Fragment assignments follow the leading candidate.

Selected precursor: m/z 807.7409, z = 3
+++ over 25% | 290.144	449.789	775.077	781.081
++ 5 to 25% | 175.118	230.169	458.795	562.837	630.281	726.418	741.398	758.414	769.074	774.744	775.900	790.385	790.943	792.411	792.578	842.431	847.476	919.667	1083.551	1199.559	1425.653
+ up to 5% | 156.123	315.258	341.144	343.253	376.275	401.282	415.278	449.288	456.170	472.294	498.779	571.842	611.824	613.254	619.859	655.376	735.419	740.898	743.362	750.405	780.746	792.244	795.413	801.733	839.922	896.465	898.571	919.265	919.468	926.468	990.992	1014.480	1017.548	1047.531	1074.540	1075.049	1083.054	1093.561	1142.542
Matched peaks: 175.118 is y1 | 230.169 is tag ion | 290.144 is y2 | 315.258 is a1 | 341.144 is internal-PQD | 343.253 is b1 | 415.278 is b3^2 | 449.789 is b4-H3PO4^2 | 456.170 is internal-PQDD | 472.294 is b2 | 498.779 is b4^2 | 562.837 is b6-H3PO4^2 | 611.824 is b6^2 | 613.254 is y5-NH3 | 619.859 is b8-H3PO4^2 | 630.281 is y5 | 655.376 is b9-H3PO4^2 | 741.398 is b11-H3PO4^2 | 743.362 is y6 | 775.077 is prec-H3PO4^3 | 790.385 is b11^2 | 801.733 is prec-H2O^3 | 839.922 is b12^2 | 842.431 is y7 | 847.476 is b13-H3PO4^2 | 896.465 is b13^2 | 898.571 is b4-H3PO4 | 926.468 is y16-H3PO4^2 | 990.992 is y17-H3PO4^2 | 1014.480 is y9 | 1017.548 is b16-H3PO4^2 | 1075.049 is b17-H3PO4^2 | 1142.542 is y11 | 1199.559 is y12 | 1425.653 is y14
Top candidate: [TMT6plex]-IEK[TMT6plex]S[Phospho]PEGGAGDVLPQDDR
Confidence: confident, 99%
Mods: a TMT 6/10/11-plex tag on the N-terminus, a TMT 6/10/11-plex tag on K3 and phosphorylation on S4; Elemental formula: C94[13C]8H168N25[15N]2O38P; Monoisotopic mass: 2420.1990 Da; Intensity explained: 70%; Cleavages seen: 12 of 17; Protein match: Nuclear receptor corepressor 1 isoform X1 (ncor1, A0A8M3B2M9); Location: 789-806; Order not shown by the fragments: P5-E6, G8-A9, G10-D11, P14-D16

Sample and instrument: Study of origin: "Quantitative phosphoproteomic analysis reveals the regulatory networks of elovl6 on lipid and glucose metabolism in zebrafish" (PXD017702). The origin of the sample is Danio rerio. Sample details: material: liver; extract: IMAC phosphopeptide enrichment; tmt mix: wild type and elovl6 knockout livers. Peptides were produced with trypsin as the protease. MS2 spectra: HCD, acquired on Q Exactive Plus.